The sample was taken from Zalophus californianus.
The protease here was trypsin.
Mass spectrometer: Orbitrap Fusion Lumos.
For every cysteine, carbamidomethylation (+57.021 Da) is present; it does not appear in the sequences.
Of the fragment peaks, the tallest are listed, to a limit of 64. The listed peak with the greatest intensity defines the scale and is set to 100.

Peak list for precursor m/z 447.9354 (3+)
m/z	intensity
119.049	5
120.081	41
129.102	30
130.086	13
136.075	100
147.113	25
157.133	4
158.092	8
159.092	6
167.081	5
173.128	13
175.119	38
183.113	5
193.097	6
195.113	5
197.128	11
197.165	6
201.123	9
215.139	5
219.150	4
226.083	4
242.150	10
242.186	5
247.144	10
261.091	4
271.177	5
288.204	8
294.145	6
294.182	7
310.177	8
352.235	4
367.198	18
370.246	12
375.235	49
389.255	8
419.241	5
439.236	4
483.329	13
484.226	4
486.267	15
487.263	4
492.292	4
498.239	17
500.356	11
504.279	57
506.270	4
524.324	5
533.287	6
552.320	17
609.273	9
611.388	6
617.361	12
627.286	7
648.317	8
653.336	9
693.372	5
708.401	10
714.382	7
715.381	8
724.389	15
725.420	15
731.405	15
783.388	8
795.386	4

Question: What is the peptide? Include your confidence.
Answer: KLQLQNLESLR 99%

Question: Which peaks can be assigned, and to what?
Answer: {"504.279": "y4", "375.235": "y3", "175.119": "y1", "486.267": "y4-H2O", "731.405": "y6", "483.329": "b4", "617.361": "y5", "370.246": "b3", "708.401": "b6-NH3", "288.204": "y2", "158.092": "y1-NH3", "714.382": "y6-NH3", "611.388": "b5", "242.186": "b2", "271.177": "y2-NH3", "352.235": "b3-H2O"}
Probably mixed in: KFLYYEMGYK, charge 3, m/z 447.89; its peaks: y1 147.113, y2 310.177, y3 367.198, b3 389.255, y4 498.239, b4 552.320, b5 715.381